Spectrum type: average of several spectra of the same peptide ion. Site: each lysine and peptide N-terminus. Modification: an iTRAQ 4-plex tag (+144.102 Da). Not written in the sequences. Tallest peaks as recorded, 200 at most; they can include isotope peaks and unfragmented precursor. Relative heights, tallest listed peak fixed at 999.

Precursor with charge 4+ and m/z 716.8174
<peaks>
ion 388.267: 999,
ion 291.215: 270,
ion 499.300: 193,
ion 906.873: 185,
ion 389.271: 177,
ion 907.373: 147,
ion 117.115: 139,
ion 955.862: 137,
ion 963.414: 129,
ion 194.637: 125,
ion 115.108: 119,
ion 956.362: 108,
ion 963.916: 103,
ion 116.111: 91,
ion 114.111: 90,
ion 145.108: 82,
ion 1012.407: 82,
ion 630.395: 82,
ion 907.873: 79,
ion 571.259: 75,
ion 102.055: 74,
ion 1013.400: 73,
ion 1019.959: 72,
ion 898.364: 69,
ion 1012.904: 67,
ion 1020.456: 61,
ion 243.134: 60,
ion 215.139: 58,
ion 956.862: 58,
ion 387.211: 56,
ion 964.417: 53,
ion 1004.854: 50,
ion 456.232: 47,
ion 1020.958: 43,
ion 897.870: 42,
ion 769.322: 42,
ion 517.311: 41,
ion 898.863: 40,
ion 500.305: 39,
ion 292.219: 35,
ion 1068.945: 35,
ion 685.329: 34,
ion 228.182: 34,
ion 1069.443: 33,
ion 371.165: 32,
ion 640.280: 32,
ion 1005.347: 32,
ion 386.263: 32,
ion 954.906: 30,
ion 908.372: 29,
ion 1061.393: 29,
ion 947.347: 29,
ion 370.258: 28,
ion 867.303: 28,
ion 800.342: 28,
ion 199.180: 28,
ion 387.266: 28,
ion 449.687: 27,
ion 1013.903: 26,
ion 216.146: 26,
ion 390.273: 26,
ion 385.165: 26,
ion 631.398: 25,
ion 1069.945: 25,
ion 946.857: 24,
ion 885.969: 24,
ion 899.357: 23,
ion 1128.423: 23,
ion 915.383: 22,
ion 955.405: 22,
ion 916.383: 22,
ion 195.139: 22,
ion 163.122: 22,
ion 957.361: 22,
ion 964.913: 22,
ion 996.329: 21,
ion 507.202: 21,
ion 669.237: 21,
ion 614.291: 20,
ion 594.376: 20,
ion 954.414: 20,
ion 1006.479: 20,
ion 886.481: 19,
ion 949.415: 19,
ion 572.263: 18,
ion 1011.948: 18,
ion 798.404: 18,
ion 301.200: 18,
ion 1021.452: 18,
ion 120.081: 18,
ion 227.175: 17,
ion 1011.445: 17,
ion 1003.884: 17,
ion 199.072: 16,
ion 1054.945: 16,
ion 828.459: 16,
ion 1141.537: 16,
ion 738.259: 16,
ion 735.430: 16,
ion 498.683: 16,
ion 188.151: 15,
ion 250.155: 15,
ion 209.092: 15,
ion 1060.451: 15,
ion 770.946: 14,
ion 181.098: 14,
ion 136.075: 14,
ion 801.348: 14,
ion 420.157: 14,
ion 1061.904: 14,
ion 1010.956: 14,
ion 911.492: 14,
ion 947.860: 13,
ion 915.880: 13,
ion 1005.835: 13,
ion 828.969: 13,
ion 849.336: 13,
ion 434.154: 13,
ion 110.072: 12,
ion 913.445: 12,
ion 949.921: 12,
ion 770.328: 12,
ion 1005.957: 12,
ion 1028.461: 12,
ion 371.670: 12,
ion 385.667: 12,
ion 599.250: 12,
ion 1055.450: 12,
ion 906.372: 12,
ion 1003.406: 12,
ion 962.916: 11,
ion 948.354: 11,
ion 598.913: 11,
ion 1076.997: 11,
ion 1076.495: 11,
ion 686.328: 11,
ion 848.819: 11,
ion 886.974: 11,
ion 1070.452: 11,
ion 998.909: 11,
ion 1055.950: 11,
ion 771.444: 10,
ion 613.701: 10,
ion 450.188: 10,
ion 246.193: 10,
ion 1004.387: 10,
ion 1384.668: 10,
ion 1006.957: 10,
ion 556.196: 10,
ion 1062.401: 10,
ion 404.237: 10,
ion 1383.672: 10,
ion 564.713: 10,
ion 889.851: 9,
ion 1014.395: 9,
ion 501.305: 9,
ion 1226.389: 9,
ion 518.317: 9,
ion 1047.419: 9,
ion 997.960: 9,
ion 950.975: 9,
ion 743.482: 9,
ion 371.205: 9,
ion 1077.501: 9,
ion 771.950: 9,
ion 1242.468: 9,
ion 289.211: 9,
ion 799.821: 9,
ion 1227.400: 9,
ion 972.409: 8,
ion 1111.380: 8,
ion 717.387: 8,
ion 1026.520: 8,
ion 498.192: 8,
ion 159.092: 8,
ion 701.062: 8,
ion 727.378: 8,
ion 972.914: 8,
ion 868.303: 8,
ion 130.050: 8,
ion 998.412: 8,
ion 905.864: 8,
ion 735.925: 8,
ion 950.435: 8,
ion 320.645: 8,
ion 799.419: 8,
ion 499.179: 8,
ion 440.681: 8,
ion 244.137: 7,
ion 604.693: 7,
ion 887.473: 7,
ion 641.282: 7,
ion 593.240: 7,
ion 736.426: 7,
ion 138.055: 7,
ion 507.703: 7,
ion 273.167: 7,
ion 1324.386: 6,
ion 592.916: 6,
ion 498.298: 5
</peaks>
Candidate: AGNS[Phospho]DS[Phospho]EEDDANERVDLILEPK
Est. probability: 99%
Modifications: phosphorylation on S4 and phosphorylation on S6 | Formula: C106[13C]6H184N30[15N]2O51P2 | Bonds covered: 14 of 21 | Order taken from the database: S4-D5, S6-E8, N12-D16
Fragment matches:
102.055 immonium E
114.111 reporter
115.108 reporter
116.111 reporter
117.115 reporter
145.108 whole tag
188.151 a1
194.637 y2²⁺
195.139 y2²⁺ M+1
199.180 internal LI-CO
215.139 internal LE-CO
216.146 b1
227.175 internal LI
243.134 internal LE
244.137 internal LE M+1
250.155 y3-H2O²⁺
273.167 b2
291.215 y1
292.219 y1 M+1
370.258 y2-H2O
371.205 internal RVD
387.211 b3
388.267 y2
389.271 y2 M+1
390.273 y2 M+2
456.232 b4-H3PO4
499.300 y3-H2O
500.305 y3-H2O M+1
501.305 y3-H2O M+2
517.311 y3
518.317 y3 M+1
571.259 b5-H3PO4
572.263 b5-H3PO4 M+1
630.395 y4
631.398 y4 M+1
669.237 b5
735.430 y11²⁺
735.925 y11²⁺ M+1
736.426 y11²⁺ M+2
738.259 b6-H3PO4
743.482 y5
770.946 y12²⁺
771.444 y12²⁺ M+1
771.950 y12²⁺ M+2
828.459 y13²⁺
828.969 y13²⁺ M+1
848.819 b14-H3PO4²⁺
867.303 b7-H3PO4
868.303 b7-H3PO4 M+1
885.969 y14²⁺
886.481 y14²⁺ M+1
886.974 y14²⁺ M+2
887.473 y14²⁺ M+3
955.862 b16-H3PO4²⁺
956.362 b16-H3PO4²⁺ M+1
956.862 b16-H3PO4²⁺ M+2
957.361 b16-H3PO4²⁺ M+3
1004.854 b16²⁺
1005.347 b16²⁺ M+1
1005.835 b16²⁺ M+2
1012.407 b17-H3PO4²⁺
1012.904 b17-H3PO4²⁺ M+1
1013.400 b17-H3PO4²⁺ M+2
1013.903 b17-H3PO4²⁺ M+3
1061.393 b17²⁺
1061.904 b17²⁺ M+1
1062.401 b17²⁺ M+2
1068.945 b18-H3PO4²⁺
1069.443 b18-H3PO4²⁺ M+1
1069.945 b18-H3PO4²⁺ M+2
1070.452 b18-H3PO4²⁺ M+3
1111.380 b9-H3PO4
1226.389 b10-H3PO4
1227.400 b10-H3PO4 M+1
1324.386 b10

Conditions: The sample material stems from Mus musculus. Peptides were fragmented with HCD.